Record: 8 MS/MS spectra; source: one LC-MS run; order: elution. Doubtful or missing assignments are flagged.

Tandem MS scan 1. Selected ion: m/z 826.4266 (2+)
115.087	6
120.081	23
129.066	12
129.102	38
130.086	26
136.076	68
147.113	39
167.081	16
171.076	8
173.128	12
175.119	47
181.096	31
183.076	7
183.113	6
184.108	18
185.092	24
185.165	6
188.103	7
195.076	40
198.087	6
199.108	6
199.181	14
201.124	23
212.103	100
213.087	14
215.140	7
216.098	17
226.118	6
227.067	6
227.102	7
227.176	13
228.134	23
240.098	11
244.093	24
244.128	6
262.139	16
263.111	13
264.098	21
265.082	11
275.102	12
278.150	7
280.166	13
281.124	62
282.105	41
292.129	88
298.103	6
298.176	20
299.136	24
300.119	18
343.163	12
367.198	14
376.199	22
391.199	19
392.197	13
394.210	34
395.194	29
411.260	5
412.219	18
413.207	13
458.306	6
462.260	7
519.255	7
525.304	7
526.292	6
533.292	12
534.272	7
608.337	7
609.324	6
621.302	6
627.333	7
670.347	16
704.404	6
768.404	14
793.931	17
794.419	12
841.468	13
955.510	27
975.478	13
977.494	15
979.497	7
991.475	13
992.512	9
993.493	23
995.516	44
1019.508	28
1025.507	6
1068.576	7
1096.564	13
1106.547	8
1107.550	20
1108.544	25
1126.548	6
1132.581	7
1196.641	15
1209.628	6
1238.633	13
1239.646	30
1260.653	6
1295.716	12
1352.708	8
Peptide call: YQVQINHYM[Oxidation]GLIR picked at isotope +1
Match probability: 0.99
Elemental formula: C74H115N21O20S | Explained intensity: 22% | Bonds covered: 7 of 12 | Precursor neutral mass: 1650.839 Da (M+1 peak)
Peak annotations:
175.119,y1
458.306,y4
768.404,y6
1019.508,y8
1132.581,y9
1260.653,y10
292.129,b2
391.199,b3
519.255,b4
704.404,y6-CH4SO
376.199,y6-NH3 2+
841.468,y7-CH4SO
955.510,y8-CH4SO
1295.716,y11-CH4SO
275.102,b2-NH3
136.076,imm Y

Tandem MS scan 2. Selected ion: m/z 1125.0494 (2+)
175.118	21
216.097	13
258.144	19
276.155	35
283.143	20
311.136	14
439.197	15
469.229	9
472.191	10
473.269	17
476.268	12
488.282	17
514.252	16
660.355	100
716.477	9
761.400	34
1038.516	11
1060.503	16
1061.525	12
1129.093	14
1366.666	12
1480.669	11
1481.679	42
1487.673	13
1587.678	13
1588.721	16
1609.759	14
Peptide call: FYQSLKDNDVEFTPSSIEK picked at isotope +2
Match probability: 0.80
Also possible: FYQSLKDN[Deamidated]DVEFTPSSIEK picked at isotope +1 - 0.10
Deamidation and a 13C precursor both add about 1 Da.
Precursor neutral mass: 2248.084 Da (M+2 peak)
Peak annotations (first sequence):
276.155,y2
476.268,y4
660.355,y6
761.400,y7
1480.669,y13
311.136,b2
439.197,b3
258.144,y2-H2O
283.143,a2
216.097,internal-QS
514.252,internal-PSSIE
1481.679,y13 13C

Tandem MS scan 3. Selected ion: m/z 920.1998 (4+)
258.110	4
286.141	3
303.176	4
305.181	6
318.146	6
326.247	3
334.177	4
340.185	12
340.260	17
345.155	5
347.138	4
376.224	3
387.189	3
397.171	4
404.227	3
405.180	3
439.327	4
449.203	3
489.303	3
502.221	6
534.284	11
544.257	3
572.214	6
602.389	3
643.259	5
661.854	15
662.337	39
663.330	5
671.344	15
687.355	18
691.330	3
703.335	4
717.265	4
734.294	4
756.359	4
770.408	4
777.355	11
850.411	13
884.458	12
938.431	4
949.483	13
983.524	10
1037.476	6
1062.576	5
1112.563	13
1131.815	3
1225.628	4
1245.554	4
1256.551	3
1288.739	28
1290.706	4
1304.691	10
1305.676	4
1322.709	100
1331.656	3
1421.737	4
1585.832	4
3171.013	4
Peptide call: MNTC[Carbamidomethyl]NLSSLDKQEGVEDGIYVPIEVNVHTQTGK picked at isotope +2
Match probability: 0.90
Elemental formula: C155H251N43O56S2 | Explained intensity: 49% | Bonds covered: 10 of 32 | Protein match: Gamma-glutamylcyclotransferase (B5FXG3) | Species: Taeniopygia guttata | Precursor neutral mass: 3676.770 Da (M+2 peak)
Peak annotations:
305.181,y3
534.284,y5
671.344,y6
770.408,y7
884.458,y8
983.524,y9
1112.563,y10
1322.709,y12
661.854,y12 2+
347.138,b3
734.294,b6
1304.691,y12-H2O
1305.676,y12-NH3
717.265,b6-NH3
1037.476,b19-H2O 2+
258.110,internal-QE
286.141,internal-EGV
334.177,internal-GIY
340.185,internal-PIE
376.224,internal-IYV
449.203,internal-DGIY

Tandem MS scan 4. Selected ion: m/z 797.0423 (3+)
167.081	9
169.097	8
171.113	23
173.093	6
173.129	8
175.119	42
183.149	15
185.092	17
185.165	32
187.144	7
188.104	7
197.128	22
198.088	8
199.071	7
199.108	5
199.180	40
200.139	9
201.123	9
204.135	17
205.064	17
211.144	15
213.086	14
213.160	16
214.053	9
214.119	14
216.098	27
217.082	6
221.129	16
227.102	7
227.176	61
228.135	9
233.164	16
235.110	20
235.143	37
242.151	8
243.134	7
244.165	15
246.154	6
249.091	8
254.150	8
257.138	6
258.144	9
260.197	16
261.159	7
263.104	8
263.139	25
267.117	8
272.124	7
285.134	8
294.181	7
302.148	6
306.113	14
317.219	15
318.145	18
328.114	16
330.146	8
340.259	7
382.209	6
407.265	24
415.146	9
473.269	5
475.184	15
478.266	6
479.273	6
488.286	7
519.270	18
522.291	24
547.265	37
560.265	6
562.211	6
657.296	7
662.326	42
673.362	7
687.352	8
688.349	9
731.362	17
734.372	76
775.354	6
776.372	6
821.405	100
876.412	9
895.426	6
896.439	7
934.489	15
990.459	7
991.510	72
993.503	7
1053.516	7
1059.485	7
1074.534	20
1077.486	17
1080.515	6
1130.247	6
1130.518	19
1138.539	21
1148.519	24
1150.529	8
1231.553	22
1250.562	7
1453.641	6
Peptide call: VYFHPMTNSATM[Oxidation]GLSPDDFLK picked at isotope +2
Match probability: 0.99
Elemental formula: C107H159N25O33S2 | Explained intensity: 44% | Bonds covered: 15 of 20 | Protein match: PrdX deacylase domain-containing protein 1 (LOC100230549, H0Z9L0) | Species: Taeniopygia guttata | Precursor neutral mass: 2388.105 Da (M+2 peak)
Peak annotations:
260.197,y2
407.265,y3
204.135,y3 2+
522.291,y4
734.372,y6
821.405,y7
934.489,y8
991.510,y9
1138.539,y10
263.139,b2
547.265,b4
775.354,b6
876.412,b7
990.459,b8
1077.486,b9
1148.519,b10
1453.641,b13
1059.485,b9-H2O
1130.518,b10-H2O
1231.553,b11-H2O
235.143,a2
382.209,a3
519.270,a4
258.144,internal-GLS
306.113,internal-TM[Oxidation]G
328.114,internal-PDD
330.146,internal-PMT
415.146,internal-SPDD
475.184,internal-PDDF

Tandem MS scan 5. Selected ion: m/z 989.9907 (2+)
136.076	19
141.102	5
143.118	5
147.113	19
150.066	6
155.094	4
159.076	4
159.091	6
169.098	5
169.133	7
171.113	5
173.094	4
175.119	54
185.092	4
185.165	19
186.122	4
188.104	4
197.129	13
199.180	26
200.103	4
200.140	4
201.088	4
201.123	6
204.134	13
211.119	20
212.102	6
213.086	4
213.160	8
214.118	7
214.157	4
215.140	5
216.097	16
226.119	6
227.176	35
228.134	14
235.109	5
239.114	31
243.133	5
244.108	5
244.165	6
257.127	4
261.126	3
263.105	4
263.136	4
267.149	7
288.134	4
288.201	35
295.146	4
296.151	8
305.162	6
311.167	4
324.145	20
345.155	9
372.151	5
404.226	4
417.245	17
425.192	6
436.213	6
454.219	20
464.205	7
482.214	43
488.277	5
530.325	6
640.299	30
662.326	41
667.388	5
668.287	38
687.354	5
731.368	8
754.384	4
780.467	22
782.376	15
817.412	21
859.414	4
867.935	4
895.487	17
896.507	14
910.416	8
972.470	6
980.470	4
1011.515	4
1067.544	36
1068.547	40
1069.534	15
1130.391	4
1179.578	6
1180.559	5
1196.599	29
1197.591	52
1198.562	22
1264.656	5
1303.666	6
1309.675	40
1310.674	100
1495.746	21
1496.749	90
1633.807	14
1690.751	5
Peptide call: GWTHWLEGDDLHLELR picked at isotope +2
Match probability: 0.99
Elemental formula: C90H129N25O26 | Explained intensity: 50% | Bonds covered: 13 of 15 | Protein match: Retinol binding protein 7 (RBP7, A0A674H0P5) | Species: Taeniopygia guttata | Precursor neutral mass: 1977.967 Da (M+2 peak)
Peak annotations:
175.119,y1
288.201,y2
417.245,y3
530.325,y4
667.388,y5
780.467,y6
895.487,y7
1067.544,y9
1196.599,y10
1309.675,y11
1495.746,y12
244.108,b2
345.155,b3
482.214,b4
668.287,b5
910.416,b7
1179.578,y10-NH3
464.205,b4-H2O
454.219,a4
640.299,a5
980.470,prec-NH3 2+
425.192,internal-WTH
159.091,imm W
1068.547,y9 13C
1310.674,y11 13C
1496.749,y12 13C

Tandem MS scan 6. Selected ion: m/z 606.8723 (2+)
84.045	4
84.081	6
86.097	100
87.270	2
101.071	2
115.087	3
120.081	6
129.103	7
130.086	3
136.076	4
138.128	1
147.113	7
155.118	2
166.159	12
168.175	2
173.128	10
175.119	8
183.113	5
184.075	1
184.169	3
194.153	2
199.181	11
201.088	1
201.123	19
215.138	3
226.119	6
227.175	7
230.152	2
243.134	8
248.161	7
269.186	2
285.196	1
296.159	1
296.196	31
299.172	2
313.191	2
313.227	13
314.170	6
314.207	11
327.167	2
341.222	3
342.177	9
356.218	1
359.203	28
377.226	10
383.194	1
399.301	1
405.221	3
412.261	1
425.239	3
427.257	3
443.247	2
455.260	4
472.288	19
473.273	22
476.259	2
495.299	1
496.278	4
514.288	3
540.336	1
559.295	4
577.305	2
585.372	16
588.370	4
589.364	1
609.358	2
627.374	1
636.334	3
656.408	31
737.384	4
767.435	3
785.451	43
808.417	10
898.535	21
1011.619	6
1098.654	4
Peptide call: LSLLEALLPSR picked at isotope +1
Match probability: 0.99
Elemental formula: C55H98N14O16 | Explained intensity: 69% | Bonds covered: 9 of 10 | Protein match: DnaJ homolog subfamily A member 1 (DNAJA4, A0A674HR20) | Species: Taeniopygia guttata | Precursor neutral mass: 1211.730 Da (M+1 peak)
Peak annotations:
175.119,y1
359.203,y3
472.288,y4
585.372,y5
656.408,y6
785.451,y7
898.535,y8
1011.619,y9
1098.654,y10
201.123,b2
314.207,b3
627.374,b6
342.177,y3-NH3
455.260,y4-NH3
767.435,y7-H2O
183.113,b2-H2O
296.196,b3-H2O
609.358,b6-H2O
173.128,a2
199.181,internal-LL-CO
201.088,internal-EA
215.138,internal-LE-CO
227.175,internal-LL
243.134,internal-LE
296.159,internal-LEA-H2O
314.170,internal-LEA
356.218,internal-LLE
427.257,internal-LLEA
443.247,internal-SLLE
84.045,imm E-H2O
86.097,imm L/I

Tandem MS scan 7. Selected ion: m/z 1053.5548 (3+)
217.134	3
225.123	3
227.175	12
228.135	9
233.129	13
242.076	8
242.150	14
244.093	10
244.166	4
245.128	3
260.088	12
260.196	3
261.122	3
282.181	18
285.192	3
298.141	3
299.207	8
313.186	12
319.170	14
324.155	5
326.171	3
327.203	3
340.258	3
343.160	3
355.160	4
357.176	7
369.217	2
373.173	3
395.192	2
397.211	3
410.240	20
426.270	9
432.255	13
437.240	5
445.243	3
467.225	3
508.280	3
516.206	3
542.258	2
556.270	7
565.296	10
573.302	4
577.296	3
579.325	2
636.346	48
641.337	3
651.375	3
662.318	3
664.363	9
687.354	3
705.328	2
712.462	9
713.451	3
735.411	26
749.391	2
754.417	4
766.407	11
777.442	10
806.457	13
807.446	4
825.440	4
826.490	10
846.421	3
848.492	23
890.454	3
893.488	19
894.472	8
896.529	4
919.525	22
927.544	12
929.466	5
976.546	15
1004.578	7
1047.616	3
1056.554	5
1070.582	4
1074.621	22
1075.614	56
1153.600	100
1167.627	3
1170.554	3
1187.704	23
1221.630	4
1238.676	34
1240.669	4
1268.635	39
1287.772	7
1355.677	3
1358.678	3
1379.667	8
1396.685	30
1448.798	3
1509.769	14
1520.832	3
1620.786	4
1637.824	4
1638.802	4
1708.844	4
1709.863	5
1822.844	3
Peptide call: APPELQVLAGVYPIAQLQDPYSAVGFLGSR picked at isotope +2
Match probability: 0.45
Also possible: APPELQVLAGVYPIAQ[Deamidated]LQDPYSAVGFLGSR picked at isotope +1 - 0.40
Deamidation and a 13C precursor both add about 1 Da.
Precursor neutral mass: 3157.643 Da (M+2 peak)
Peak annotations (first sequence):
319.170,y3
432.255,y4
579.325,y5
806.457,y8
893.488,y9
1056.554,y10
1153.600,y11
577.296,y11 2+
1268.635,y12
1396.685,y13
1509.769,y14
1637.824,y15
1708.844,y16
395.192,b4
508.280,b5
636.346,b6
735.411,b7
848.492,b8
919.525,b9
976.546,b10
1075.614,b11
1238.676,b12
1448.798,b14
245.128,y2-NH3
1379.667,y13-NH3
1620.786,y15-NH3
846.421,y16-NH3 2+
1221.630,b12-NH3
1047.616,a11
228.135,internal-QV
233.129,internal-YP-CO
242.150,internal-LQ
244.093,internal-QD
261.122,internal-YP
282.181,internal-PIA
313.186,internal-IAQ
324.155,internal-PPE
357.176,internal-LQD
410.240,internal-PIAQ
426.270,internal-IAQL
437.240,internal-PPEL
445.243,internal-YPIA
565.296,internal-PPELQ
664.363,internal-PPELQV

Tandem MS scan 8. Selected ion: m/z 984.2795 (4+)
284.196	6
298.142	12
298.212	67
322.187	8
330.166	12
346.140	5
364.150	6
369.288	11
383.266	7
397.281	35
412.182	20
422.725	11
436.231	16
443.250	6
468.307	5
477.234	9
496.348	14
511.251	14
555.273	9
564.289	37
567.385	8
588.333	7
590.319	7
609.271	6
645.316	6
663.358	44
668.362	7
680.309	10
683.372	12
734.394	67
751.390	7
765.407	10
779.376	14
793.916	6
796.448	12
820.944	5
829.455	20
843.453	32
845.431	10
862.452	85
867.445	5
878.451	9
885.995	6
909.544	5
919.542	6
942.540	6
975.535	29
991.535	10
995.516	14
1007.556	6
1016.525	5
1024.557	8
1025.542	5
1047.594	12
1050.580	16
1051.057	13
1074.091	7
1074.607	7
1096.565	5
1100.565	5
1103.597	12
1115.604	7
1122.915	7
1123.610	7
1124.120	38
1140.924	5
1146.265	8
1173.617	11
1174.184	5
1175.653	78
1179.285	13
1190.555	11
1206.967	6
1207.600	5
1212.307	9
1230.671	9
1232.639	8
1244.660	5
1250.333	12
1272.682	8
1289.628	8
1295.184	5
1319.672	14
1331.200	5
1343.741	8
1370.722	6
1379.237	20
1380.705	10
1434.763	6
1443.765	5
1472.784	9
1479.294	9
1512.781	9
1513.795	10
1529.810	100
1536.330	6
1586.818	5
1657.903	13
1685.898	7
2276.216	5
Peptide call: ALLVVASQHQQPAENVFSELLKPISEQIQAVQNFR picked at isotope +2
Match probability: 0.99
Elemental formula: C176H283N49O53 | Explained intensity: 77% | Bonds covered: 26 of 34 | Protein match: Adenylyl cyclase-associated protein (CAP1, A0A674GS76) | Species: Taeniopygia guttata | Precursor neutral mass: 3933.089 Da (M+2 peak)
Peak annotations:
322.187,y2
436.231,y3
564.289,y4
663.358,y5
734.394,y6
862.452,y7
975.535,y8
1103.597,y9
1232.639,y10
1319.672,y11
1529.810,y13
765.407,y13 2+
1657.903,y14
829.455,y14 2+
885.995,y15 2+
942.540,y16 2+
1050.580,y18 2+
1124.120,y19 2+
1230.671,y21 2+
1295.184,y22 2+
1379.237,y24 2+
1146.265,y30 3+
1179.285,y31 3+
1212.307,y32 3+
298.212,b3
397.281,b4
496.348,b5
567.385,b6
919.542,b9
1047.594,b10
1175.653,b11
588.333,b11 2+
1343.741,b13
1472.784,b14
1586.818,b15
793.916,b15 2+
1685.898,b16
843.453,b16 2+
1479.294,b27 2+
1123.610,b31 3+
845.431,y7-NH3
1512.781,y13-NH3
820.944,y14-NH3 2+
1115.604,y19-NH3 2+
1370.722,y24-NH3 2+
1434.763,y25-NH3 2+
369.288,a4
298.142,internal-PAE
330.166,internal-SEL
346.140,internal-FSE-H2O
364.150,internal-FSE
383.266,internal-LVVA
412.182,internal-PAEN
443.250,internal-SELL
477.234,internal-FSEL
511.251,internal-PAENV
555.273,internal-PISEQ
668.362,internal-PISEQI
1513.795,y13-NH3 13C

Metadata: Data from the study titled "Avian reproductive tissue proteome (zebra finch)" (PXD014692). This one is from Taeniopygia guttata. Recorded for this sample: run type: fraction series; extract: RIPA buffer protein extract, SDS-PAGE in-gel tryptic digest. Proteins were proteolysed with trypsin. These are HCD spectra acquired on Q Exactive.